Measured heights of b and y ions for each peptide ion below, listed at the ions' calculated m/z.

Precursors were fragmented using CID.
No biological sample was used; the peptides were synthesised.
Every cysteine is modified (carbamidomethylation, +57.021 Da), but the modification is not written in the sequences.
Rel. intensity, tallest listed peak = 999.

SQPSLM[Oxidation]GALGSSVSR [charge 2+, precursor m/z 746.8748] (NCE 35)
448.251 : 20 = y4
535.283 : 20 = y5
592.305 : 60 = y6
639.330 : 999 = y13++
660.302 : 20 = b6
705.389 : 40 = y7
776.426 : 10 = y8
833.448 : 40 = y9
901.445 : 40 = b9
980.483 : 50 = y10
1045.498 : 10 = b11
1093.567 : 10 = y11
1277.652 : 130 = y13

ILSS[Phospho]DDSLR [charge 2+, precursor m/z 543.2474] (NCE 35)
175.119 : 50 = y1
227.175 : 380 = b2
245.635 : 10 = y4++
288.203 : 40 = y2
375.235 : 120 = y3
386.647 : 340 = y6++
430.163 : 50 = y7++
481.206 : 30 = b4
486.705 : 529 = y8++
490.262 : 150 = y4
596.233 : 70 = b5
605.289 : 110 = y5
711.260 : 60 = b6
772.287 : 70 = y6
798.292 : 20 = b7
859.319 : 999 = y7
911.376 : 10 = b8
972.403 : 80 = y8

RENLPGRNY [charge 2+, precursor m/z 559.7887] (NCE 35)
286.151 : 346 = b2
296.124 : 77 = y2
400.194 : 230 = b3
452.225 : 115 = y3
513.278 : 999 = b4
606.299 : 461 = y5
610.331 : 38 = b5
667.352 : 307 = b6
719.383 : 192 = y6
833.426 : 423 = y7
962.469 : 230 = y8

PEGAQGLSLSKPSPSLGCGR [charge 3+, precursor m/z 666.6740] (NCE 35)
227.103 : 60 = b2
284.124 : 40 = b3
355.161 : 60 = b4
373.684 : 100 = y7++
449.193 : 50 = y4
465.727 : 150 = y9++
483.220 : 70 = b5
529.774 : 60 = y10++
540.241 : 20 = b6
562.277 : 40 = y5
573.290 : 70 = y11++
583.314 : 50 = b12++
626.830 : 20 = b13++
629.832 : 80 = y12++
649.309 : 100 = y6
653.325 : 80 = b7
673.348 : 30 = y13++
729.890 : 60 = y14++
740.357 : 40 = b8
746.361 : 220 = y7
758.401 : 330 = y15++
822.430 : 200 = y16++
833.393 : 60 = y8
853.441 : 60 = b9
857.949 : 60 = y17++
886.460 : 999 = y18++
912.451 : 20 = b19++
930.446 : 769 = y9
940.473 : 90 = b10
950.981 : 140 = y19++
1058.541 : 20 = y10
1068.568 : 90 = b11
1145.573 : 20 = y11
1252.653 : 10 = b13

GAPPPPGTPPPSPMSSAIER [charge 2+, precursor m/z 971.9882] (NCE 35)
675.346 : 40 = b8
810.906 : 50 = y16++
859.433 : 50 = y17++
907.959 : 999 = y18++
1268.630 : 120 = y12